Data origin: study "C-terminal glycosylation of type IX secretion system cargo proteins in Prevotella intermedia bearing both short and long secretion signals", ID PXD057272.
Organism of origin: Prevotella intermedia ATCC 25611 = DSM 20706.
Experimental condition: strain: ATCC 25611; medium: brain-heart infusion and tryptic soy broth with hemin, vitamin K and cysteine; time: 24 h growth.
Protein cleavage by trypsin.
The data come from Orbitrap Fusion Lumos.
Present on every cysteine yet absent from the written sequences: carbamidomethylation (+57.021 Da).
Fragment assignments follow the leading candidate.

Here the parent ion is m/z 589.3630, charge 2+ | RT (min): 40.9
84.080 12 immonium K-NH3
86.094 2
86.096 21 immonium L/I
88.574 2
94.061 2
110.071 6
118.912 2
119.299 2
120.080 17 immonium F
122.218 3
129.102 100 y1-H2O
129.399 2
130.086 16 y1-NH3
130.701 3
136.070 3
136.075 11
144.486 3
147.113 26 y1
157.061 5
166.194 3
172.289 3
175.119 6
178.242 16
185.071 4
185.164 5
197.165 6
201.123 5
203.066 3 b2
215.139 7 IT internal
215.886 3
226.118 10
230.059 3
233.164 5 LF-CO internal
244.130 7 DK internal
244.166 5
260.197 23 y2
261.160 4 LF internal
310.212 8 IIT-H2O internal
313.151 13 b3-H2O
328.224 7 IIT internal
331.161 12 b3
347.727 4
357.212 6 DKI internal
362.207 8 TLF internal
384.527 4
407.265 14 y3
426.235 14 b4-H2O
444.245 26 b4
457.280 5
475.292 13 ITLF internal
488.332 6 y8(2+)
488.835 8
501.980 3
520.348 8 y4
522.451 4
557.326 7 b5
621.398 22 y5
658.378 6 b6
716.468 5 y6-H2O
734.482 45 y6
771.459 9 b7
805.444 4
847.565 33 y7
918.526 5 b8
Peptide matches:
  SDKIITLFIK: 0.99
Precursor mass error: -0.3 ppm; Source protein: Fimbrillin family protein (CLI71_02065, A0A2A6EHP1); Peptide ends: one end was not made by the enzyme